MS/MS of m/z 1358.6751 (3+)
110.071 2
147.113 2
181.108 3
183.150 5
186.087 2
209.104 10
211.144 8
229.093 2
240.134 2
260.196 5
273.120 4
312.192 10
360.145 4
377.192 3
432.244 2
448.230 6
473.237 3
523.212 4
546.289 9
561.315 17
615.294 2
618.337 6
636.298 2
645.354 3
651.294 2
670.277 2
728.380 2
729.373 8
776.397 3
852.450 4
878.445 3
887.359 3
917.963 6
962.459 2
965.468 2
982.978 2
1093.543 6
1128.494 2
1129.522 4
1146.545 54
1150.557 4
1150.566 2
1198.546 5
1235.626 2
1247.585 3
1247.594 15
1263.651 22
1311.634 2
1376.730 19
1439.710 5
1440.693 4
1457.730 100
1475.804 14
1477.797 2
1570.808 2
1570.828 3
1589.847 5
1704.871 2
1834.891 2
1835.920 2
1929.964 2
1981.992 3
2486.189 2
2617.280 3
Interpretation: HAPAAIGPYSQGIIVNNMFYSSGQIPLTPSGEMVNGDIK (confidence 99%)
Formula: C181H281N47O56S2; Mass error: +0.2 ppm; Share of listed intensity explained: 88%; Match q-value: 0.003; Protein match: 2-iminobutanoate/2-iminopropanoate deaminase (ridA, P37552); Location: 9-47; Residues the ladder does not order: H1-A2, P3-A4, P8-Y9, S10-Q11, S21-Q24, P26-L27, P29-S30, G31-E32, G36-D37
Peak identities: 110.071 is H immonium, 147.113 is y1, 181.108 is a2, 183.150 is IP-CO internal, 186.087 is QG internal, 209.104 is b2, 211.144 is IP internal, 229.093 is NN internal, 240.134 is APA internal, 260.196 is y2, 273.120 is SQG internal, 312.192 is PLT internal, 377.192 is b4, 432.244 is y4, 448.230 is b5, 546.289 is y5, 561.315 is b6, 615.294 is y12-H2O++, 618.337 is b7, 645.354 is y6, 729.373 is y14++, 776.397 is y7, 852.450 is b17++, 878.445 is b9, 917.963 is b18++, 962.459 is y9, 982.978 is b19-NH3++, 1093.543 is b11, 1129.522 is y11-NH3, 1146.545 is y11, 1150.566 is b12, 1247.594 is y12, 1263.651 is b13, 1376.730 is b14, 1439.710 is y14-H2O, 1440.693 is y14-NH3, 1457.730 is y14, 1475.804 is b15, 1570.808 is y15, 1589.847 is b16, 1929.964 is y19, 1981.992 is b19, 2486.189 is b24-H2O, 2617.280 is b25

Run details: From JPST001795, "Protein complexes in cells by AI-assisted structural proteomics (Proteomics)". The sample was sourced from Bacillus subtilis subsp. subtilis str. 168. Cells lysed with lysozyme and sonication, proteins precipitated with chloroform/methanol, reduced, alkylated with acrylamide and digested with LysC/trypsin, then cleaned on C18 StageTips; 90 min reversed-phase nanoLC on a Q Exactive HF with HCD. Experimental condition: strain: 168. Cleaved with trypsin.